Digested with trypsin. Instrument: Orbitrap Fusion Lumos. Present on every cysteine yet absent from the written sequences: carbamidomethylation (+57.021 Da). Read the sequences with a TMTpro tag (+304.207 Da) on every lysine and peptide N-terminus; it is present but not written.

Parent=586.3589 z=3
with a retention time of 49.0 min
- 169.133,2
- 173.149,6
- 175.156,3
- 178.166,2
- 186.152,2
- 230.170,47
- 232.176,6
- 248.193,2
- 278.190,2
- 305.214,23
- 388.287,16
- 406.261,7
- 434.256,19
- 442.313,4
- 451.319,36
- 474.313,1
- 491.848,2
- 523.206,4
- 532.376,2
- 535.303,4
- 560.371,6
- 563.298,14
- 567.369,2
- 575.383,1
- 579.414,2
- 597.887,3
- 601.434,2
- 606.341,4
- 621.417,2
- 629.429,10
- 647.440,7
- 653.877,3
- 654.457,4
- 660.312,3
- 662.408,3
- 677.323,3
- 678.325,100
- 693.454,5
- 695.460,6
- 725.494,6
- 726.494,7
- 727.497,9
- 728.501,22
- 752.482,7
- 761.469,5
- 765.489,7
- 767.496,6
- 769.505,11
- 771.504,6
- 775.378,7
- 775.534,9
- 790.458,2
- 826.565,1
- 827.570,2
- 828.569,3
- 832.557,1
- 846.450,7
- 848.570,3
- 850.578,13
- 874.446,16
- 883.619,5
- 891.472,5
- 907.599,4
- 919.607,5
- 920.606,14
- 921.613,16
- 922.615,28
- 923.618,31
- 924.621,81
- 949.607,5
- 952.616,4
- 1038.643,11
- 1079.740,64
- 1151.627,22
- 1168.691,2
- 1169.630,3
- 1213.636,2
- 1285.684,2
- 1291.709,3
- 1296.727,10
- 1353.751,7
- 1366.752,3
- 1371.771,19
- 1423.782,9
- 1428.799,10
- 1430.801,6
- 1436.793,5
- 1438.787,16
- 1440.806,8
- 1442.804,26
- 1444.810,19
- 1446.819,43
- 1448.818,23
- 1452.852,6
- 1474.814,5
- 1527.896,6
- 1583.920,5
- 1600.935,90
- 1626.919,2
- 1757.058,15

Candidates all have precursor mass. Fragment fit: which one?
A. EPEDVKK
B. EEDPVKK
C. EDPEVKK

Answer: B

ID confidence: 99%
Interpreted peaks: {"y1": 451.319, "y2": 883.619, "y2++": 442.313, "y3++": 491.848, "y4": 1079.740, "y5++": 597.887, "y6++": 662.408, "b1": 434.256, "b2": 563.298, "b3": 678.325, "b4": 775.378, "b5": 874.446, "b6++": 653.877, "b3-H2O": 660.312, "a1": 406.261, "a2": 535.303, "a5": 846.450, "precursor": 1757.058, "int(PVK)": 629.429, "tag ion": 305.214}